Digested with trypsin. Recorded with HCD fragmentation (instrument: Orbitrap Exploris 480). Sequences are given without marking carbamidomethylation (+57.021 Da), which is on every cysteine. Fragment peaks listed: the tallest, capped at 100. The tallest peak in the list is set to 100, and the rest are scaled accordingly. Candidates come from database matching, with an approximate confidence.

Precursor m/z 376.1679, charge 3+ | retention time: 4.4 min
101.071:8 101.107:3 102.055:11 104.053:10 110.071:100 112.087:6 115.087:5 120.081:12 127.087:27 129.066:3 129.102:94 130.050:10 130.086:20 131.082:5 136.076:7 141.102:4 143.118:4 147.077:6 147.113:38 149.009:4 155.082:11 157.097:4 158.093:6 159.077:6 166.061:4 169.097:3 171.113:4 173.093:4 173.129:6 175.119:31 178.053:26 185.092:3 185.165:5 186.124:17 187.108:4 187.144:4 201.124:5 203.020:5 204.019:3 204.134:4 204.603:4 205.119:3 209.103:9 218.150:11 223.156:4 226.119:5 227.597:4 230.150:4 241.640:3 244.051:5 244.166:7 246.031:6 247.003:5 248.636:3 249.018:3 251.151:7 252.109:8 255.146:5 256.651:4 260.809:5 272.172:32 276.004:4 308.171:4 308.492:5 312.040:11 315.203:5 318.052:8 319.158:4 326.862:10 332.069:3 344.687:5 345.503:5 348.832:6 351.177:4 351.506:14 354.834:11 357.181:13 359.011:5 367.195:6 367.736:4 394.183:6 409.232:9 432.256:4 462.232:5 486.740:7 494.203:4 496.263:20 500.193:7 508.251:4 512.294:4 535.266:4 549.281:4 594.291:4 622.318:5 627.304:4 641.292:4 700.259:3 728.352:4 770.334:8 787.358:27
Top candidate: HNM(+15.99)TMSHPR (99%)
Modified residues: oxidation on M3
Formula: C44H71N17O14S2
Share of listed intensity explained: 28%
Bonds covered: 7 of 8
Neutral mass: 1125.482 Da
Identified fragments: H immonium 110.071, y2 272.172, y1 175.119, y4 496.263, parent-CH4SO^3+ 354.834, M immonium 104.053, y3 409.232, b2 252.109, b4 500.193, R-NH3 immonium 112.087, y1-NH3 158.093, y2-NH3 255.146, y5 627.304, y6 728.352, y3^2+ 205.119, b6-H2O 700.259, y4^2+ 248.636